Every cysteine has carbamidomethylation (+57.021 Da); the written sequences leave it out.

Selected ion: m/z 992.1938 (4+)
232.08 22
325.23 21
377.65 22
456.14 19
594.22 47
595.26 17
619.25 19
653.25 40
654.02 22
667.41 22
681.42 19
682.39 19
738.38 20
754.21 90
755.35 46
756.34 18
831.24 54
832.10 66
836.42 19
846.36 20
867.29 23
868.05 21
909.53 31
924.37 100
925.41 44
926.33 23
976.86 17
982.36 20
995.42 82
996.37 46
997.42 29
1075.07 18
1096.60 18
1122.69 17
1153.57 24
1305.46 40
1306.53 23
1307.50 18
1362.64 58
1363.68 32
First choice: GLAPLHWADDDGNPTEQYPLNPN[Deamidated]GSPGGVAGICSCDGR
Assignment confidence: 0.75
Not ruled out: GLAPLHWADDDGNPTEQYPLN[Deamidated]PNGSPGGVAGICSCDGR, probability 0.05
Peak identities for the leading candidate:
232.08  y2
594.22  y5
754.21  y6
377.65  y6^2
867.29  y7
924.37  y8
995.42  y9
1305.46  y13
653.25  y13^2
831.24  y17^2
1075.07  y21^2
846.36  b8
1362.64  b13
909.53  b17^2
595.26  y5 M+1
755.35  y6 M+1
925.41  y8 M+1
996.37  y9 M+1
1306.53  y13 M+1
1363.68  b13 M+1

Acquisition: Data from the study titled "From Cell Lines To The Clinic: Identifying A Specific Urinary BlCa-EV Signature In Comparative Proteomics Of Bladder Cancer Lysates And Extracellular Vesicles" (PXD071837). Biological source: Homo sapiens. enzyme=trypsin. Acquisition: HCD on Orbitrap Eclipse. Expect fragment mass errors of up to 0.5 m/z.